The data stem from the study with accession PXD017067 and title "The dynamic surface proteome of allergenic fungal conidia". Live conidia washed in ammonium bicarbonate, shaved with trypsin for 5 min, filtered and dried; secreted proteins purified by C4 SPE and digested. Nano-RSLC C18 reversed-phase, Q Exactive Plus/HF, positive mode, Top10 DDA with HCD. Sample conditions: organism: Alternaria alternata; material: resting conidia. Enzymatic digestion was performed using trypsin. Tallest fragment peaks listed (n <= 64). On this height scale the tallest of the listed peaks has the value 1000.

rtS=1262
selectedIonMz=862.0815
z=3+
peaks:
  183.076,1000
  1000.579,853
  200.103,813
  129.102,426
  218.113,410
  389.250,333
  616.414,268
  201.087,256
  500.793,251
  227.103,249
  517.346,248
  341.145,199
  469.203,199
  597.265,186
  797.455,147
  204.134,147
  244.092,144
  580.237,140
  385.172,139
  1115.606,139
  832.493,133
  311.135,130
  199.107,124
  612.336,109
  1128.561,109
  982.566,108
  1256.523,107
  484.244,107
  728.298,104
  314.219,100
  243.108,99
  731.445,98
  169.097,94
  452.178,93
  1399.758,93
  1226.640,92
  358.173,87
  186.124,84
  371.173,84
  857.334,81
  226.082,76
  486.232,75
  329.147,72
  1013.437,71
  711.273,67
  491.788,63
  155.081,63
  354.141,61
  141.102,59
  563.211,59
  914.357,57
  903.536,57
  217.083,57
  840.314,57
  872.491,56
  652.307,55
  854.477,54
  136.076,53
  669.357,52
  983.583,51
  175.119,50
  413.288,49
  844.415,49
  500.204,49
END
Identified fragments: 204.134 = y2, 389.250 = y4, 517.346 = y5, 616.414 = y6, 731.445 = y7, 832.493 = y8, 903.536 = y9, 1000.579 = y10, 500.793 = y10^2, 1115.606 = y11, 1399.758 = y14, 1128.561 = y21^2, 201.087 = b2, 329.147 = b3, 129.102 = y1-H2O, 186.124 = y2-H2O, 314.219 = y3-H2O, 982.566 = y10-H2O, 491.788 = y10-H2O^2, 1226.640 = y12-NH3, 183.076 = b2-H2O, 311.135 = b3-H2O, 141.102 = PA-CO internal, 169.097 = PA internal, 199.107 = PE-CO internal, 200.103 = AQ internal, 217.083 = TD internal, 226.082 = EN-H2O internal, 227.103 = PE internal, 243.108 = NQ internal, 244.092 = EN internal, 341.145 = PEN internal, 385.172 = DPAT internal, 413.288 = VKGK internal, 469.203 = QPEN internal, 484.244 = PATDV internal, 597.265 = PENQQ internal, 612.336 = PATDVK internal, 728.298 = PENQQM internal
Match: (+42.01)-SAQPENQQMEGVQDPATDVKGKGK (prob. 0.99)
Modified residues: acetylation on the N-terminus
Theoretical neutral mass: 2583.2235 Da
Mass error: -0.3 ppm
Precursor neutral mass: 2583.223 Da
Residues whose order the peaks leave open: S1-A2, P4-E10, G11-Q13, G21-K22, G23-K24